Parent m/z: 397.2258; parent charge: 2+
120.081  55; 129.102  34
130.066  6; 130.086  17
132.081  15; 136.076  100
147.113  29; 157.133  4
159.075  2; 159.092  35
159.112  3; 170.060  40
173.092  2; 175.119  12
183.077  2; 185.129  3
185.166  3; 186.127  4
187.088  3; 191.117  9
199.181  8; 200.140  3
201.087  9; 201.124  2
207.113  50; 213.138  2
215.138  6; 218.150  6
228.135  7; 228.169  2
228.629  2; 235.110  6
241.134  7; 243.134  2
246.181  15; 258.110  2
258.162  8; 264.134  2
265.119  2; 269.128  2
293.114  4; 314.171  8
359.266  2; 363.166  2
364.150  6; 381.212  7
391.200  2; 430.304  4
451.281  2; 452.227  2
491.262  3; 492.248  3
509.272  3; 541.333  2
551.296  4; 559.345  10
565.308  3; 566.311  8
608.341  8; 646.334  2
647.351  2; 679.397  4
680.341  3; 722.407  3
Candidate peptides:
- AYEAIVK 99%
Modifications: none
Formula: C37H60N8O11
Calculated monoisotopic mass: 792.4382 Da
Error: -1.4 ppm
Neutral mass: 792.437 Da
Residues whose order the peaks leave open: none
Ions assigned: {"129.102": "y(1)-H2O", "130.086": "y(1)-NH3", "136.076": "immonium Y", "147.113": "y(1)", "207.113": "a(2)", "228.169": "y(2)-H2O", "235.110": "b(2)", "246.181": "y(2)", "314.171": "int(EAI)", "359.266": "y(3)", "364.150": "b(3)", "430.304": "y(4)", "541.333": "y(5)-H2O", "559.345": "y(5)", "722.407": "y(6)"}

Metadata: The digestion used trypsin. The mass spectrometer used was Q Exactive HF, with HCD as the fragmentation method.